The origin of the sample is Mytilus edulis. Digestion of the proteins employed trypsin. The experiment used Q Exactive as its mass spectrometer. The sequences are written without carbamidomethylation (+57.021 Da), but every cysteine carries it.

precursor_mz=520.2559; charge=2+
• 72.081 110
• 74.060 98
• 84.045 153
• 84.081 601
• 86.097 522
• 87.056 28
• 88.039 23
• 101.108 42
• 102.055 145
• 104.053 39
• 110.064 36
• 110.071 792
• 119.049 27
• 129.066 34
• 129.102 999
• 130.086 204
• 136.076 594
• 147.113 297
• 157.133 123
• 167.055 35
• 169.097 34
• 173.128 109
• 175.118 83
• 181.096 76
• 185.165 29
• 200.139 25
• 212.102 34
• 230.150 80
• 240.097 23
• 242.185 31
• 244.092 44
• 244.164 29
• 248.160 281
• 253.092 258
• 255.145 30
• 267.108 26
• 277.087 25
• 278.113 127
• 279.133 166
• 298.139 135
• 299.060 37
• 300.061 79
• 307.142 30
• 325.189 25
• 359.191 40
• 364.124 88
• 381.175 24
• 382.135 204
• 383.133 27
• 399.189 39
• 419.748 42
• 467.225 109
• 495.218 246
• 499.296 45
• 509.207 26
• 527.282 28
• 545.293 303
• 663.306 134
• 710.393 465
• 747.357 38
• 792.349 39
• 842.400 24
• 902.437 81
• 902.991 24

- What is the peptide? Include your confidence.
  HDEIPAETK
How sure: very high, 99%

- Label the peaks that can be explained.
  129.102 y1-H2O, 110.071 immonium H, 84.081 immonium K-NH3, 86.097 immonium L/I, 545.293 y5, 147.113 y1, 248.160 y2, 253.092 b2, 495.218 b4, 382.135 b3, 130.086 y1-NH3, 84.045 immonium E-H2O, 102.055 immonium E, 298.139 PAE internal, 663.306 b6, 467.225 a4, 74.060 immonium T, 364.124 b3-H2O, 902.437 y8, 230.150 y2-H2O, 101.108 immonium K, 359.191 y3-H2O, 399.189 PAET internal, 792.349 b7, 169.097 PA internal, 527.282 y5-H2O, 88.039 immonium D

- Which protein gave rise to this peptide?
  RING-type E3 ubiquitin transferase (MEDL_63597, A0A8S3VEH5), residues 122 to 130.

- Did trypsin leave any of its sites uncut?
  No.

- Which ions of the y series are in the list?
  y1, y2, y5 and y8.